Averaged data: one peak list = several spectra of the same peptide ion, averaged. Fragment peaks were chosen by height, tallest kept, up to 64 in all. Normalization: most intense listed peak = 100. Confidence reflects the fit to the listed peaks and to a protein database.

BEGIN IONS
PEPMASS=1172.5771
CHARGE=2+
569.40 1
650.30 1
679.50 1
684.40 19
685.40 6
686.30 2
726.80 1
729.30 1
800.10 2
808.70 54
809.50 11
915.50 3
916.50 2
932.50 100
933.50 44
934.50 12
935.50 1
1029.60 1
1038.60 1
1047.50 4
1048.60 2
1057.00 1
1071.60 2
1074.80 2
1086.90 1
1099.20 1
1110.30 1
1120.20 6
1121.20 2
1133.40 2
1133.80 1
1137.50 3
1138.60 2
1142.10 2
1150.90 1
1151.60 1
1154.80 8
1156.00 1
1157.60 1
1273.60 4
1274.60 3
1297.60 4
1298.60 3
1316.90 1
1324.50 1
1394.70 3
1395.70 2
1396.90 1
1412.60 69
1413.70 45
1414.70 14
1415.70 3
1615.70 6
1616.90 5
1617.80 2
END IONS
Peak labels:
932.50 → y7
1412.60 → b13
808.70 → y12++
1413.70 → b13 iso1
933.50 → y7 iso1
1615.70 → y12
1297.60 → b12
1047.50 → y8
1273.60 → y10
1394.70 → b13-H2O
1274.60 → y10 iso1
1298.60 → b12 iso1
915.50 → b9
1048.60 → y8 iso1
1071.60 → b10
Candidate: ATGAVITDWRPEDPAFWQQR - fairly confident
Modifications: none | Theoretical neutral mass: 2343.1396 Da | Explained intensity: 73% | Bond coverage: 5 of 19 | Protein: Nitrate/nitrite antiporter NarK (narK, P10903) | Residues whose order the peaks leave open: A1-D8, P11-E12, P14-R20

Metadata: organism=Escherichia coli. Peptide fragmentation: CID. The fragment scans are low resolution (about ±0.5 m/z).